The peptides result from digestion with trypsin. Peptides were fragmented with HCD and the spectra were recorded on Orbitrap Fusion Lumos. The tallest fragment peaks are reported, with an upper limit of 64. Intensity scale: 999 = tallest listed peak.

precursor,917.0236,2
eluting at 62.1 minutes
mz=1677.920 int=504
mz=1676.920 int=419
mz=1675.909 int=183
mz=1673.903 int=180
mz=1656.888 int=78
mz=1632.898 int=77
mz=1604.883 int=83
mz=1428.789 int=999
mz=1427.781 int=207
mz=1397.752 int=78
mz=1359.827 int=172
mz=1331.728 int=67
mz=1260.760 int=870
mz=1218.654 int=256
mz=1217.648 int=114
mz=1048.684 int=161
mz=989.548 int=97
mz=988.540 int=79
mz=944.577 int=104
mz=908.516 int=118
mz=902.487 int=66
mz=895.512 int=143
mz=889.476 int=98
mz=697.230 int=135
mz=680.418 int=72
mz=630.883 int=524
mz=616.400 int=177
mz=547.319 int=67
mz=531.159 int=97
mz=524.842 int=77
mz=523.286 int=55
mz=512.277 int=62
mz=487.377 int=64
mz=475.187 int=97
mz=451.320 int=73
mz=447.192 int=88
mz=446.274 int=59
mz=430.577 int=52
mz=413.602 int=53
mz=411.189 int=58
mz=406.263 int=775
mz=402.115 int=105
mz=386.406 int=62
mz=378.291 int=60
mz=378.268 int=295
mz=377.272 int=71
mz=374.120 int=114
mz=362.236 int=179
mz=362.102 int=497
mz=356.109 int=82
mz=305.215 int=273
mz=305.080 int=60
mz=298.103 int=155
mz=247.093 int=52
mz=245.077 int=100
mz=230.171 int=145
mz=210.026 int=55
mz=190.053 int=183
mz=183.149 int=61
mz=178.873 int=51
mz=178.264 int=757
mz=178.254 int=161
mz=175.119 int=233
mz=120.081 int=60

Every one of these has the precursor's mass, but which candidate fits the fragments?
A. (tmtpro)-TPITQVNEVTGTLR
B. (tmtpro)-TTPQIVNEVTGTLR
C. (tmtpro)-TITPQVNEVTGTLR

Option A. b and y ions matched in the spectrum: 10 for A, 8 for B and 8 for C.

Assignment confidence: 99%
Identified fragments: y1 at 175.119, tag ion at 305.215, a1 at 378.268, b1 at 406.263, y4 at 446.274, y5 at 547.319, b3 at 616.400, y8 at 889.476, precursor-NH3²⁺ at 908.516, b6 at 944.577, y9 at 988.540, y9+i at 989.548, y11 at 1217.648, y13 at 1427.781